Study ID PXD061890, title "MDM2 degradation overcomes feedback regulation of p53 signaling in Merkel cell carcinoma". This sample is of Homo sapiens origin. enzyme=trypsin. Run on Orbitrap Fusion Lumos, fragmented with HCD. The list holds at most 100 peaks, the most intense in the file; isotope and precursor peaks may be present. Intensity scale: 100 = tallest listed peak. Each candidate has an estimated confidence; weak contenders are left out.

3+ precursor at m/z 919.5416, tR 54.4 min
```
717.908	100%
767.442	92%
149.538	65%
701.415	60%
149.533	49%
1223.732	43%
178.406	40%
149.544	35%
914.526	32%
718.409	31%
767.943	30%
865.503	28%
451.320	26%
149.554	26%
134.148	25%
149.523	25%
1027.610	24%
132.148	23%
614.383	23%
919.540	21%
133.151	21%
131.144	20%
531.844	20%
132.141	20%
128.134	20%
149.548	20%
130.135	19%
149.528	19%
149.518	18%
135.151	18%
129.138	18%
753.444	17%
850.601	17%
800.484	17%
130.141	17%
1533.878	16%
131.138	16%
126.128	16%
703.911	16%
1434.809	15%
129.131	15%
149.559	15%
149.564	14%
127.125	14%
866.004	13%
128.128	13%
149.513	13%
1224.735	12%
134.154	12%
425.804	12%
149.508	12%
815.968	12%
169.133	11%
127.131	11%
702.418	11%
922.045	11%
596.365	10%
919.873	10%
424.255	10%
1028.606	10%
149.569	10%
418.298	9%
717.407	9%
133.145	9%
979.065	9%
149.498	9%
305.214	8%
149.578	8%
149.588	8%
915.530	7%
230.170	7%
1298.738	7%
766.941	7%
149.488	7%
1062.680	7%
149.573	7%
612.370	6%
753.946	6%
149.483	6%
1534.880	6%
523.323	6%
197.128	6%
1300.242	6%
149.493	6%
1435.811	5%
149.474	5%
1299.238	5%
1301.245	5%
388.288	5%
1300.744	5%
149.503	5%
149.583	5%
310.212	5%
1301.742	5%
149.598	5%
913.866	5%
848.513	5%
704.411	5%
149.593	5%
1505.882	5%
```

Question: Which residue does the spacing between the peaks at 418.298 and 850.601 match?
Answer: Gap 432.303: lysine (K) with a TMTpro tag, residue mass 432.302.

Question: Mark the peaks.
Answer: reporter ion 126.13 | reporter ion 127.13 | reporter ion 127.13 | reporter ion 128.13 | reporter ion 128.13 | reporter ion 129.13 | reporter ion 129.14 | reporter ion 130.14 | reporter ion 130.14 | reporter ion 131.14 | reporter ion 131.14 | reporter ion 132.14 | reporter ion 132.15 | reporter ion 133.15 | reporter ion 133.15 | reporter ion 134.15 | reporter ion 134.15 | reporter ion 135.15 | VP-CO internal 169.13 | VP internal 197.13 | whole tag 305.21 | PVL internal 310.21 | b1 418.30 | PVLN internal 424.26 | b2++ 425.80 | y1 451.32 | PVLNV internal 523.32 | b4++ 531.84 | b5++ 596.37 | y8++ 612.37 | y2 614.38 | y3 701.42 | y3 iso1 702.42 | b8++ 717.91 | b8++ iso1 718.41 | b9++ 767.44 | b9++ iso1 767.94 | y4 800.48 | b10++ 815.97 | b2 850.60 | b11++ 865.50 | b11++ iso1 866.00 | prec-NH3+++ 913.87 | y5 914.53 | y5 iso1 915.53 | prec+++ 919.54 | prec+++ iso1 919.87 | b12++ 922.05 | b13++ 979.07 | y6 1027.61 | y6 iso1 1028.61 | b4 1062.68 | y8 1223.73 | y8 iso1 1224.74 | b8 1434.81 | b8 iso1 1435.81 | a9 1505.88 | b9 1533.88 | b9 iso1 1534.88

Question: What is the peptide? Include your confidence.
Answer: [+304.2071]-LK[+304.2071]PDEGGEVPVLNVSYK[+304.2071]
Confidence: 99%
Other possibilities: nothing close

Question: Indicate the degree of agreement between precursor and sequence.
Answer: A theoretical m/z of 919.5387 puts the error at +3.2 ppm.

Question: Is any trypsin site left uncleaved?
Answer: The peptide contains none.

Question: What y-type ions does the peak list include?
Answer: y1, y2, y3, y4, y5, y6 and y8.

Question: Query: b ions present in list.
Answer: b1, b2, b4, b5, b8, b9, b10, b11, b12 and b13.